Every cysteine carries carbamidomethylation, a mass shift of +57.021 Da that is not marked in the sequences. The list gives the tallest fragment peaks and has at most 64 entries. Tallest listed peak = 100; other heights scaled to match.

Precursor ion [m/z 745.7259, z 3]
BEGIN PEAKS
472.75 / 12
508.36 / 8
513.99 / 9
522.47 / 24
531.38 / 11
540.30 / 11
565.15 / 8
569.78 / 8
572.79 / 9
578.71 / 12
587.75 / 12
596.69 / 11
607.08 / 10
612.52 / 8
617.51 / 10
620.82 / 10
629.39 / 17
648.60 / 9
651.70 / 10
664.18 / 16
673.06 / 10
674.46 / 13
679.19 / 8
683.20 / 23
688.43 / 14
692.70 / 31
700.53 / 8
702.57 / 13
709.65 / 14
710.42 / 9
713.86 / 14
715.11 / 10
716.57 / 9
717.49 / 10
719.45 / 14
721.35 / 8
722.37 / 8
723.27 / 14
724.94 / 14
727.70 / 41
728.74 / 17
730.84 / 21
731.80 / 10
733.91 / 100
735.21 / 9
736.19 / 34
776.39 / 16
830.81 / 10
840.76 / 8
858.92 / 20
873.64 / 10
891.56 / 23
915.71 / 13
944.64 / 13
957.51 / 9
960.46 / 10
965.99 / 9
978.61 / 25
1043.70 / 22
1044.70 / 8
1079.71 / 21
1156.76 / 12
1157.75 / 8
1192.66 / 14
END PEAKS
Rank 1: AVIERFNNVLTSN(+0.98)GAEITGTK (0.98)
Formula: C96H159N27O34
Calculated monoisotopic mass: 2234.1543 Da
Error: +0.7 ppm
Cleavages seen: 10 of 20
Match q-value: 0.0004
Source protein: Small ribosomal subunit protein bS6 (rpsF, P21468)
Location: 21-41
Marked peaks:
BEGIN PEAKS
472.75 / 12 ?
508.36 / 8 ?
513.99 / 9 ?
522.47 / 24 b9 2+
531.38 / 11 ?
540.30 / 11 y11 2+
565.15 / 8 ?
569.78 / 8 ?
572.79 / 9 ?
578.71 / 12 ?
587.75 / 12 ?
596.69 / 11 ?
607.08 / 10 ?
612.52 / 8 ?
617.51 / 10 ?
620.82 / 10 ?
629.39 / 17 b11 2+
648.60 / 9 y6
651.70 / 10 ?
664.18 / 16 ?
673.06 / 10 b12 2+
674.46 / 13 ?
679.19 / 8 ?
683.20 / 23 ?
688.43 / 14 ?
692.70 / 31 ?
700.53 / 8 ?
702.57 / 13 ?
709.65 / 14 ?
710.42 / 9 ?
713.86 / 14 ?
715.11 / 10 ?
716.57 / 9 b6
717.49 / 10 ?
719.45 / 14 y7
721.35 / 8 ?
722.37 / 8 ?
723.27 / 14 ?
724.94 / 14 ?
727.70 / 41 ?
728.74 / 17 ?
730.84 / 21 ?
731.80 / 10 ?
733.91 / 100 ?
735.21 / 9 ?
736.19 / 34 ?
776.39 / 16 y8
830.81 / 10 ?
840.76 / 8 ?
858.92 / 20 ?
873.64 / 10 ?
891.56 / 23 y9
915.71 / 13 b17 2+
944.64 / 13 b8
957.51 / 9 ?
960.46 / 10 ?
965.99 / 9 ?
978.61 / 25 y10
1043.70 / 22 b9
1044.70 / 8 b9 M+1
1079.71 / 21 y11
1156.76 / 12 b10
1157.75 / 8 b10 M+1
1192.66 / 14 y12
END PEAKS

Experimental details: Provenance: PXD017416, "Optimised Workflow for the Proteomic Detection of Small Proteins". Sample species: Bacillus subtilis subsp. subtilis str. 168. Experimental condition: strain: 168 trp+; material: cells (intracellular proteins); extract: Lys-C digest; method: LTQ Orbitrap Elite, CID. Fragmentation technique: CID. Low-resolution MS/MS; allow 0.5 m/z on fragment masses.